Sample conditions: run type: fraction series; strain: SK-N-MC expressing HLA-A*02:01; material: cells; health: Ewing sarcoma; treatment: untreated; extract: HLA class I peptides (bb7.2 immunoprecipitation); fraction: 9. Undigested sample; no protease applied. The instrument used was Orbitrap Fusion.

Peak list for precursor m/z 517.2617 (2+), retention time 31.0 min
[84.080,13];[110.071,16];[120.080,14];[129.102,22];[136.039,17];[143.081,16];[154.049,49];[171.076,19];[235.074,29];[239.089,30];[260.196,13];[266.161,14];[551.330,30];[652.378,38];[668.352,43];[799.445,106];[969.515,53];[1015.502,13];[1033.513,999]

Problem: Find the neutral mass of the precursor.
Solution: 1032.509 Da = 2 × (m/z − 1.00728).

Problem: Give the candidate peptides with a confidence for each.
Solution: SM[+15.9949]FTGPHKL
Posterior probability: 99%
Next best: n/a

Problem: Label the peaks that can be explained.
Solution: 84.080 is K-NH3 immonium, 110.071 is H immonium, 120.080 is F immonium, 171.076 is b2-CH4SO+, 235.074 is b2+, 260.196 is y2+, 551.330 is y5+, 652.378 is y6+, 799.445 is y7+, 1033.513 is parent+

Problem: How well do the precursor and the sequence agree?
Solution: Theory gives m/z 517.2604; the error is then +2.5 ppm.